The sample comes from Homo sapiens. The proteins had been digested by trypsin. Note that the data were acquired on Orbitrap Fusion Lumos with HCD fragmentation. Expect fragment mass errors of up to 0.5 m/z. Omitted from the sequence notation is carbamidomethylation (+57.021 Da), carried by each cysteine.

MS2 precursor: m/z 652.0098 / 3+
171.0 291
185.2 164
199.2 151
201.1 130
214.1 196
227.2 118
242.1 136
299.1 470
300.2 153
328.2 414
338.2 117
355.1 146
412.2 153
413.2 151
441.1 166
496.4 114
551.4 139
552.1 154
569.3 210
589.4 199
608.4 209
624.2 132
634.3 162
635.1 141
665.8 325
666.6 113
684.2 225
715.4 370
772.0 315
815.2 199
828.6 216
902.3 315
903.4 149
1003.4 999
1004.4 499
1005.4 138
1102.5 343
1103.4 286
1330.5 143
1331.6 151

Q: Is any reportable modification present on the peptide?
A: No modifications to list.

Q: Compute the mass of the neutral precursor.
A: In daltons, 1953.008, from (m/z − 1.00728) × 3.

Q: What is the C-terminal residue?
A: Arginine, written R.

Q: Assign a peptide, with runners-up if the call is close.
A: GLQLLVDLVTSMDHQER (99%)

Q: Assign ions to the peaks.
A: 569.3: y4 | 684.2: y5 | 815.2: y6 | 902.3: y7 | 1003.4: y8 | 1102.5: y9 | 608.4: y10(2+) | 1330.5: y11 | 665.8: y11(2+) | 715.4: y12(2+) | 772.0: y13(2+) | 828.6: y14(2+) | 171.0: b2 | 299.1: b3 | 412.2: b4 | 624.2: b6 | 552.1: y9(2+) or y4-17 | 903.4: y7 isotope | 1004.4: y8 isotope | 1103.4: y9 isotope

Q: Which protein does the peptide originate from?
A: 1-phosphatidylinositol 4,5-bisphosphate phosphodiesterase delta-4 (PLCD4, Q9BRC7), residues 118 to 134.

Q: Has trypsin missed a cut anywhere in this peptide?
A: No.

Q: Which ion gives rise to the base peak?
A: The identity of the m/z 1003.4 peak is y8: the last 8 residues (TSMDHQER), charge 1+.